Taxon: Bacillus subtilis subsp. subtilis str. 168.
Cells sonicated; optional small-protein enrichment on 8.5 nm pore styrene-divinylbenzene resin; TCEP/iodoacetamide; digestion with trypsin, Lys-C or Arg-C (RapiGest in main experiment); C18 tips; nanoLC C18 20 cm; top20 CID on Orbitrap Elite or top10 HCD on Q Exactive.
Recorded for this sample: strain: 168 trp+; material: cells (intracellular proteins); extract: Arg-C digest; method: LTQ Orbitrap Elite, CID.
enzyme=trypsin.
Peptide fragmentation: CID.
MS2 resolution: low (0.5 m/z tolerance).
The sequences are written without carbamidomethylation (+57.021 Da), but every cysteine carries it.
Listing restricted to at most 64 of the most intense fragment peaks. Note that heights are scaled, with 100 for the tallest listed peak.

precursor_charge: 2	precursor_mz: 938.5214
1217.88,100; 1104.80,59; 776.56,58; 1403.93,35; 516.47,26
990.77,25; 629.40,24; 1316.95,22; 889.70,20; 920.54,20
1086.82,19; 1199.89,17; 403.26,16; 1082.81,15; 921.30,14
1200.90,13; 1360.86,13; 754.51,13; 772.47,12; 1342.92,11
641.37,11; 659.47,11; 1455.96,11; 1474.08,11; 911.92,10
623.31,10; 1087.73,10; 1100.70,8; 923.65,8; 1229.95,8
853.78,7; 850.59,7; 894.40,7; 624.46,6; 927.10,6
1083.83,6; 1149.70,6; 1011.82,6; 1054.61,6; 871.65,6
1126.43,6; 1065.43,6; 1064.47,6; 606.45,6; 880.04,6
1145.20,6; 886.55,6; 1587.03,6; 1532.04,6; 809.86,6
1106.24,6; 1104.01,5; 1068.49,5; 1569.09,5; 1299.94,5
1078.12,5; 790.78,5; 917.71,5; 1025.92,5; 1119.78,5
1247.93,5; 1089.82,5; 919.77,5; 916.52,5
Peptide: GSLSQSVLNTIFLLIDR
Match confidence: secure
Mods: none
Bonds covered: 12 of 16
Taxon: Bacillus subtilis
Cleavage: one end was not made by the enzyme
Annotated peaks:
* 403.26 = y3
* 516.47 = y4
* 629.40 = y5
* 641.37 = b7-H2O
* 659.47 = b7
* 754.51 = b8-H2O
* 772.47 = b8
* 776.56 = y6
* 871.65 = y7-H2O
* 886.55 = b9
* 889.70 = y7
* 990.77 = y8
* 1082.81 = b11-H2O
* 1086.82 = y9-H2O
* 1100.70 = b11
* 1104.80 = y9
* 1199.89 = y10-H2O
* 1200.90 = y10-H2O+i
* 1217.88 = y10
* 1247.93 = b12
* 1299.94 = y11-NH3
* 1316.95 = y11
* 1342.92 = b13-H2O
* 1360.86 = b13
* 1403.93 = y12
* 1455.96 = b14-H2O
* 1474.08 = b14
* 1532.04 = y13
* 1569.09 = b15-H2O
* 1587.03 = b15